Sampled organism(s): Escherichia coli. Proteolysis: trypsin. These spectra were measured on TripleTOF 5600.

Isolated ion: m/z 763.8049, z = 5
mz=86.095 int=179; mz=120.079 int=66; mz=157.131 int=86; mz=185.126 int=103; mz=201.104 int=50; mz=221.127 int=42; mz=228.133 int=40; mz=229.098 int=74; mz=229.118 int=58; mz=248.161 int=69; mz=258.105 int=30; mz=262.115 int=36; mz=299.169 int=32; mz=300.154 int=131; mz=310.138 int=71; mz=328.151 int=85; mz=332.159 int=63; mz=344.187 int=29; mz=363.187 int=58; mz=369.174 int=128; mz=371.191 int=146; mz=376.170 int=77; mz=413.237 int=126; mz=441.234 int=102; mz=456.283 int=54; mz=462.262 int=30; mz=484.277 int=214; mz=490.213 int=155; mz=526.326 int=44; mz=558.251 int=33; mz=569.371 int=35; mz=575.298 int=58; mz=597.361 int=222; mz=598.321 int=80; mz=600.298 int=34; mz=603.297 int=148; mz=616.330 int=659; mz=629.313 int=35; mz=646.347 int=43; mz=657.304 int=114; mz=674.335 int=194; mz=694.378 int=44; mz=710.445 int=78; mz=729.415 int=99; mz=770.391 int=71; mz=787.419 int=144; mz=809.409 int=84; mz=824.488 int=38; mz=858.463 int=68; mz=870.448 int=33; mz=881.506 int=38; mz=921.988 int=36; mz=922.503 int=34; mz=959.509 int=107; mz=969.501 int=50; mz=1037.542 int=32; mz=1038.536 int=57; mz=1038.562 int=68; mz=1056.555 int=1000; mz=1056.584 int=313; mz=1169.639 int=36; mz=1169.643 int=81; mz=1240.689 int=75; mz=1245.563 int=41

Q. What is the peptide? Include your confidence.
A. AIIDAILNGSLDNAETFTLPMFNLAIPTELPGVDTK, probability 98%

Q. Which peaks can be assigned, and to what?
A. 86.095 = immonium L/I | 120.079 = immonium F | 157.131 = a2 | 185.126 = b2 | 201.104 = int(PM-CO) | 228.133 = int(LN) | 229.098 = int(PM) | 229.118 = int(ID) | 248.161 = y2 | 299.169 = int(NLA) | 300.154 = y6-NH3 2+ | 310.138 = int(PTE-H2O) | 328.151 = int(PTE) | 363.187 = y3 | 369.174 = int(PGVD) | 376.170 = int(PMF) | 413.237 = b4 | 441.234 = int(IPTE) | 456.283 = a5 | 484.277 = b5 | 490.213 = int(PMFN) | 597.361 = b6 | 598.321 = y6-H2O | 603.297 = int(PMFNL) | 616.330 = y6 | 674.335 = int(PMFNLA) | 710.445 = b7 | 729.415 = y7 | 824.488 = b8 | 858.463 = y8 | 881.506 = b9 | 921.988 = y17 2+ | 959.509 = y9 | 1056.555 = y10 | 1169.643 = y11 | 1240.689 = y12